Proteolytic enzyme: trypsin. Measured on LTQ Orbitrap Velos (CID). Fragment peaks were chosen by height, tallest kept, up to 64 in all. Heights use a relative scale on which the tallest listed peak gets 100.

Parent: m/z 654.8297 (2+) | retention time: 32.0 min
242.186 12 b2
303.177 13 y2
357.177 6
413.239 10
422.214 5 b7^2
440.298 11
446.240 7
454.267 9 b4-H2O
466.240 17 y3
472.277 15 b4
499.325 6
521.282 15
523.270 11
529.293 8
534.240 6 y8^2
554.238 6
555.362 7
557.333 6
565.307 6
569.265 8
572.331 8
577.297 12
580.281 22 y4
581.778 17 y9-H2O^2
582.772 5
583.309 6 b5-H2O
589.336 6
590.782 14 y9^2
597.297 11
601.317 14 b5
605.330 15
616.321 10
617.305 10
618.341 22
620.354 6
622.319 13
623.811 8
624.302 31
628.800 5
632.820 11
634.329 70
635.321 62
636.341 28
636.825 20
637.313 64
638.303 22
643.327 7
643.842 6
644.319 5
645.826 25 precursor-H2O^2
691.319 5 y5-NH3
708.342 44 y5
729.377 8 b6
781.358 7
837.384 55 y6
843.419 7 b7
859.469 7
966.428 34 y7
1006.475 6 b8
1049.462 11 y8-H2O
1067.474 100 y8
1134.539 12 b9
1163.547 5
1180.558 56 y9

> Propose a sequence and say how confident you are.
KLTEEQNYQR
Confidence: firm, 99%

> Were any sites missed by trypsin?
1 found, after K1.

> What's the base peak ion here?
The annotation at m/z 1067.474 is y8, which stands for the last 8 residues (TEEQNYQR), charge 1+.

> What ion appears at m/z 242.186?
Identity of m/z 242.186: b2 - the first 2 residues (KL), charge 1+.

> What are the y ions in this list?
y2, y3, y4, y5, y6, y7, y8 and y9.